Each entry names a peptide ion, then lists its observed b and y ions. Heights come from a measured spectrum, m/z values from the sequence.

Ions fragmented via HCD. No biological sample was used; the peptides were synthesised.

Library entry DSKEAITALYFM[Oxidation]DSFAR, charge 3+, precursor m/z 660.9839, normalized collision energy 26
175.119	8	y1
246.156	7	y2
371.663	5	y6(2+)
373.190	5	b7(2+)
393.224	8	y3
408.709	19	b8(2+)
445.197	46	y7(2+)
460.204	5	b4
465.251	21	b9(2+)
480.257	17	y4
526.729	39	y8(2+)
531.241	7	b5
546.782	9	b10(2+)
583.271	6	y9(2+)
595.283	37	y5
644.325	18	b6
742.319	60	y6
745.373	15	b7
816.410	73	b8
889.387	100	y7
929.494	62	b9
1052.451	66	y8
1092.557	18	b10
1165.535	8	y9

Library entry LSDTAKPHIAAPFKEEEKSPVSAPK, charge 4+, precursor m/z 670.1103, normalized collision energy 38
147.113	27	y1
201.123	25	b2
244.166	100	y2
251.155	9	y5(2+)
299.682	3	y6(2+)
315.203	14	y3
316.150	4	b3
402.235	15	y4
425.725	12	b8(2+)
488.235	4	b5
553.304	3	b11(2+)
598.356	23	y6
622.320	7	b17(3+)
664.856	7	y12(2+)
685.388	19	y7
688.037	5	y19(3+)
738.391	10	y13(2+)
786.917	16	y14(2+)
788.413	5	b22(3+)
813.483	8	y8
822.436	12	y15(2+)
850.442	17	b8
855.450	11	y24(3+)
857.954	6	y16(2+)
914.496	9	y17(2+)
942.525	10	y9
983.026	6	y18(2+)
1031.552	19	y19(2+)
1071.568	8	y10
1200.611	11	y11
1475.774	5	y13
1572.827	7	y14
1714.901	3	y16

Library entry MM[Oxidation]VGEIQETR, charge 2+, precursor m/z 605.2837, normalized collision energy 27
175.119	4	y1
279.083	60	b2
378.152	18	b3
405.209	4	y3
435.173	5	b4
466.246	1	y8(2+)
533.268	15	y4
539.763	13	y9(2+)
564.216	2	b5
646.352	16	y5
677.300	2	b6
775.394	9	y6
805.358	8	b7
832.416	69	y7
931.484	100	y8
1078.520	5	y9

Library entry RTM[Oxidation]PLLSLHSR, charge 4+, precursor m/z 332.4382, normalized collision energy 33
175.119	100	y1
200.109	19	y3(2+)
203.099	33	b3(2+)
258.156	39	b2
262.151	64	y2
300.167	22	y5(2+)
399.210	40	y3
405.191	94	b3
512.294	25	y4
599.326	82	y5
712.410	36	y6
825.494	17	y7

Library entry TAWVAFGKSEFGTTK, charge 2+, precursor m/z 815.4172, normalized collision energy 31
147.113	32	y1
173.092	20	b2
248.160	22	y2
349.208	5	y3
359.171	92	b3
406.230	18	y4
458.240	22	b4
529.277	18	b5
551.282	11	y10(2+)
553.298	22	y5
586.801	24	y11(2+)
636.335	20	y12(2+)
676.345	6	b6
682.341	11	y6
729.375	38	y13(2+)
769.373	33	y7
897.468	15	y8
954.489	59	y9
1077.536	4	b10
1101.557	71	y10
1172.595	100	y11
1271.663	45	y12
1457.742	5	y13

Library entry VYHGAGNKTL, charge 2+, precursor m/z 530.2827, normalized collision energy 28
132.102	11	y1
233.150	51	y2
263.139	9	b2
361.245	7	y3
399.217	100	y8(2+)
400.198	65	b3
414.212	5	b8(2+)
457.219	6	b4
464.735	35	b9(2+)
480.749	16	y9(2+)
528.257	11	b5
532.309	9	y5
585.278	5	b6
603.346	4	y6
660.367	55	y7
699.321	23	b7
797.426	33	y8
827.416	30	b8

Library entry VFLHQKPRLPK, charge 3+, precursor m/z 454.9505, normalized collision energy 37
147.113	6	y1
244.166	19	y2
247.144	22	b2
305.705	1	y5(2+)
357.250	5	y3
369.753	2	y6(2+)
433.782	5	y7(2+)
502.312	79	y8(2+)
503.801	3	b8(2+)
513.351	6	y4
558.854	18	y9(2+)
560.343	1	b9(2+)
610.404	100	y5
625.346	1	b5
632.388	14	y10(2+)
738.498	68	y6
866.557	79	y7
1003.616	12	y8

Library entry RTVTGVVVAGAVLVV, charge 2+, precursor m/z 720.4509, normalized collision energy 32
217.155	22	y2
406.753	29	b8(2+)
442.272	24	b9(2+)
470.782	100	b10(2+)
506.301	75	b11(2+)
555.835	26	b12(2+)
713.430	20	b7
812.499	22	b8
1011.595	56	b11
1110.663	39	b12
1223.747	31	b13

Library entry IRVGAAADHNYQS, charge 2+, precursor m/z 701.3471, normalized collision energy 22
234.108	9	y2
270.192	2	b2
369.261	1	b3
397.172	4	y3
446.243	3	b9(2+)
497.319	1	b5
503.265	21	b10(2+)
511.215	4	y4
568.357	2	b6
584.797	44	b11(2+)
639.394	4	b7
644.805	1	y12(2+)
648.274	8	y5
648.826	100	b12(2+)
754.421	8	b8
763.301	3	y6
834.338	1	y7
891.480	8	b9
905.375	1	y8
1005.522	5	b10
1132.502	2	y11
1168.586	5	b11

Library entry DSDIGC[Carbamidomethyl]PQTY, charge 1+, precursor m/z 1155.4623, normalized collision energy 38
182.081	56	y1
203.066	18	b2
283.129	27	y2
318.093	100	b3
411.187	10	y3
431.177	14	b4
488.199	19	b5
508.240	40	y4

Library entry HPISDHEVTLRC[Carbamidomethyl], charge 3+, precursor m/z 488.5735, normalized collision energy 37
179.048	18	y1
235.119	41	b2
275.635	7	b5(2+)
335.150	26	y2
344.164	40	b6(2+)
348.203	3	b3
408.685	16	b7(2+)
435.235	4	b4
448.234	23	y3
457.729	30	y7(2+)
458.220	10	b8(2+)
515.243	6	y8(2+)
549.281	92	y4
550.262	70	b5
558.759	22	y9(2+)
615.301	14	y10(2+)
648.350	100	y5
663.827	19	y11(2+)
687.321	10	b6
777.392	60	y6
914.451	26	y7
1029.478	6	y8
1116.510	28	y9
1229.594	5	y10

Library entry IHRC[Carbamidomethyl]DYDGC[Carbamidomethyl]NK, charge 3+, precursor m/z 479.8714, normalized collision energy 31
147.113	23	y1
251.150	29	b2
261.156	11	y2
341.658	32	b5(2+)
478.208	26	y4
480.703	7	b7(2+)
509.214	7	b8(2+)
593.235	23	y5
594.232	36	y9(2+)
662.761	100	y10(2+)
682.309	9	b5
756.298	26	y6

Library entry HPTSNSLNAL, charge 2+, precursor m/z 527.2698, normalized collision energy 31
132.102	28	y1
203.139	35	y2
235.119	45	b2
312.640	10	b6(2+)
317.182	7	y3
369.182	8	b7(2+)
423.199	4	b4
426.204	7	b8(2+)
461.723	23	b9(2+)
537.242	13	b5
624.274	100	b6
737.358	49	b7
851.401	54	b8
922.438	18	b9

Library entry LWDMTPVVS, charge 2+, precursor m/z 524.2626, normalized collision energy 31
106.050	20	y1
205.118	100	y2
300.171	47	b2
401.239	7	y4
415.198	33	b3
546.238	3	b4
647.286	2	b5
744.339	4	b6
748.355	2	y7
843.407	60	b7